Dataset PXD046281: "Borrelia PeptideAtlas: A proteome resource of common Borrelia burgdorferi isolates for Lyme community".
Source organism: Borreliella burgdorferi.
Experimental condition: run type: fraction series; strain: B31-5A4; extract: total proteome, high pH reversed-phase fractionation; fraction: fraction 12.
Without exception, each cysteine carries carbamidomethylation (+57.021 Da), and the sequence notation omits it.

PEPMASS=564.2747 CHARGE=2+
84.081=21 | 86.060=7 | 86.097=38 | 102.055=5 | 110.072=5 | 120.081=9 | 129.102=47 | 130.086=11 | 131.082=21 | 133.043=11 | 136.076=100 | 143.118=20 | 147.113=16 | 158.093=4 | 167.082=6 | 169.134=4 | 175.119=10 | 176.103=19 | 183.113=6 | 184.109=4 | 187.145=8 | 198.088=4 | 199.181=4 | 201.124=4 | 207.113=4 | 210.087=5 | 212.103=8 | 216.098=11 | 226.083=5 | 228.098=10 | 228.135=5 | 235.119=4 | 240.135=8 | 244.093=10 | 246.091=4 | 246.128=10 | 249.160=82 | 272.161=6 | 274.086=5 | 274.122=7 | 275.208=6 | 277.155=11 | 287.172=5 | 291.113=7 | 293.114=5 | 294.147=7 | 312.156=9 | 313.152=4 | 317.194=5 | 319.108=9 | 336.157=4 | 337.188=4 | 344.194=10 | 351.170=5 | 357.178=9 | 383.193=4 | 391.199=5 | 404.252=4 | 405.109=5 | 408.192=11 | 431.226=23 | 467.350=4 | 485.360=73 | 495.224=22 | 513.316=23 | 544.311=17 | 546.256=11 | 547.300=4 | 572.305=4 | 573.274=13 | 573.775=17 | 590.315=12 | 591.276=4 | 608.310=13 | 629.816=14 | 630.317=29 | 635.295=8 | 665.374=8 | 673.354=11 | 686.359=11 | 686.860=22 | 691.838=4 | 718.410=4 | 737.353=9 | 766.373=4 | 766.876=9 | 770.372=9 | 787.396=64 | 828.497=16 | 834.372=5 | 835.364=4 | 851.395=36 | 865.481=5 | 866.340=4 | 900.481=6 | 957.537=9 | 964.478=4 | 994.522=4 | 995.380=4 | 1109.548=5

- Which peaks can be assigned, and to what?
  136.08	Y immonium
249.16	a(2)
787.40	y(8)-CH4SO
129.10	y(1)-H2O
86.10	L/I immonium
851.40	y(8)
431.23	y(5)-CH4SO
495.22	y(5)
84.08	K-NH3 immonium
544.31	y(6)-CH4SO
147.11	y(1)
608.31	y(6)
408.19	y(4)
673.35	y(7)-CH4SO
130.09	y(1)-NH3
277.16	b(2)
344.19	y(4)-CH4SO
737.35	y(7)
357.18	internal INE
294.15	y(2)
900.48	y(9)-CH4SO
391.20	b(3)
287.17	y(3)-CH4SO
102.06	E immonium
351.17	y(3)
964.48	y(9)
591.28	y(6)-NH3

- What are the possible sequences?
  YINELSGGM(ox)K (prob. 99%)

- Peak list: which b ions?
  b2 and b3.

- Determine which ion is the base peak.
  m/z 136.076 is due to Y immonium, that is, the immonium ion of tyrosine.